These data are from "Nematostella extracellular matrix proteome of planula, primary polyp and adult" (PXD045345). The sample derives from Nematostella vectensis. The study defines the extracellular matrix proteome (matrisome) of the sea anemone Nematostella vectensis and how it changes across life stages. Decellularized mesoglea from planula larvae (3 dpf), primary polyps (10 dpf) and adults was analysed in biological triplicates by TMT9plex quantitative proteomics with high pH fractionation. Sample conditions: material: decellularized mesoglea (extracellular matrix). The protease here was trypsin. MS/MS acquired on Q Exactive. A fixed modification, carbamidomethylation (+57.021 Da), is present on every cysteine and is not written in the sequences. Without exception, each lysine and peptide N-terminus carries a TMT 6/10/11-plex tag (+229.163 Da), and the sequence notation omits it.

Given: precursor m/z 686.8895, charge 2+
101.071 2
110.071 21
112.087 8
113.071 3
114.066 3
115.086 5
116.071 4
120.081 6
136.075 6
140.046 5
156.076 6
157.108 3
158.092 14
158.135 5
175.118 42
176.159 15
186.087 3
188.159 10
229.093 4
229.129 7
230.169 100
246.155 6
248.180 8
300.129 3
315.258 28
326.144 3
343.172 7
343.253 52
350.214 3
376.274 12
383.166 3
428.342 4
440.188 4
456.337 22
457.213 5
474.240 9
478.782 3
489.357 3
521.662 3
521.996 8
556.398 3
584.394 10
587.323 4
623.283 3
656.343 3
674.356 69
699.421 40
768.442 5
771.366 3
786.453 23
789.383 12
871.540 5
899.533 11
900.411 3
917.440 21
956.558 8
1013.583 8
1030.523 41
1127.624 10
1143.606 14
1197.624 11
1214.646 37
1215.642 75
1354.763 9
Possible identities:
  LLQDSLGGNAR	firm
Modified residues: only the fixed ones
Formula: C55[13C]4H102N17[15N]O19
Calculated monoisotopic mass: 1371.7673 Da
Intensity explained: 68%
Bonds covered: 10 of 10
Source protein: Kinesin-like protein (NEMVEDRAFT_v1g166826, A7S5X0)
Residues: 281-291
Taxon: Nematostella vectensis
Neutral mass: 1371.764 Da
Stretches of unproven order: none
Matched peaks:
m/z 101.071: imm(Q)
m/z 112.087: imm(R-NH3)
m/z 157.108: y1-H2O
m/z 158.092: y1-NH3
m/z 175.118: y1
m/z 186.087: int(NA)
m/z 229.093: int(GGN)
m/z 229.129: y2-NH3
m/z 230.169: cleaved tag
m/z 246.155: y2
m/z 300.129: int(GGNA)
m/z 315.258: a1
m/z 343.172: y3-NH3
m/z 343.253: b1
m/z 428.342: a2
m/z 456.337: b2
m/z 457.213: y5-NH3
m/z 474.240: y5
m/z 556.398: a3
m/z 584.394: b3
m/z 587.323: y6
m/z 656.343: y7-H2O
m/z 674.356: y7
m/z 699.421: b4
m/z 768.442: b5-H2O
m/z 771.366: y8-H2O
m/z 786.453: b5
m/z 789.383: y8
m/z 871.540: a6
m/z 899.533: b6
m/z 900.411: y9-NH3
m/z 917.440: y9
m/z 956.558: b7
m/z 1013.583: b8
m/z 1030.523: y10
m/z 1127.624: b9